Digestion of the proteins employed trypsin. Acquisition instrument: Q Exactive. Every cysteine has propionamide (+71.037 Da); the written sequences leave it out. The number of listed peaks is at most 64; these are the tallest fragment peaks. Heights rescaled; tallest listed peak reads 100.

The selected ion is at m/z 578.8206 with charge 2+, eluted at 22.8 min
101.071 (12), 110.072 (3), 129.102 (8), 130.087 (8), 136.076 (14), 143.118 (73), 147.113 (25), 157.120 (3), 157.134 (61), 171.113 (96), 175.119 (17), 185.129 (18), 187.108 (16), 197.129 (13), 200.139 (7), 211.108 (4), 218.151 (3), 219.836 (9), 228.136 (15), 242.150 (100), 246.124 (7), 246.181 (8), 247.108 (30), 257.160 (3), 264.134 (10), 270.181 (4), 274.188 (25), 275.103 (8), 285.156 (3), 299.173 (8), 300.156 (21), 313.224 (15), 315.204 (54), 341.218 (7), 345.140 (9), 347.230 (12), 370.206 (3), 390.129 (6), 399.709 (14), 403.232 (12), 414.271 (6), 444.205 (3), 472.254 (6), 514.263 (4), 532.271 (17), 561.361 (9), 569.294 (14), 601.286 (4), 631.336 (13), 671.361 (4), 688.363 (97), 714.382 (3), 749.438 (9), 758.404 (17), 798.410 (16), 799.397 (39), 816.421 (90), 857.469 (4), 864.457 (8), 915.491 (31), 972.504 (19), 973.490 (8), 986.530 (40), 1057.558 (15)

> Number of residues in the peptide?
The peptide has 11 residues.

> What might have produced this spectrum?
VAAVQGVEEVR
Match probability: 0.99

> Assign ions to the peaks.
175.119 [y1 +R] | 274.188 [y2 +V] | 403.232 [y3 +E] | 532.271 [y4 +E] | 631.336 [y5 +V] | 688.363 [y6 +G] | 816.421 [y7 +Q] | 915.491 [y8 +V] | 986.530 [y9 +A] | 1057.558 [y10 +A] | 171.113 [b2 +VA] | 242.150 [b3 +A] | 341.218 [b4 +V] | 257.160 [y2-NH3] | 514.263 [y4-H2O] | 798.410 [y7-H2O] | 799.397 [y7-NH3] | 399.709 [y7-H2O 2+] | 143.118 [a2] | 313.224 [a4] | 200.139 [int(VQ-CO)] | 228.136 [int(VQ)] | 285.156 [int(VQG)] | 299.173 [int(AVQ)] | 370.206 [int(AAVQ)] | 101.071 [imm Q]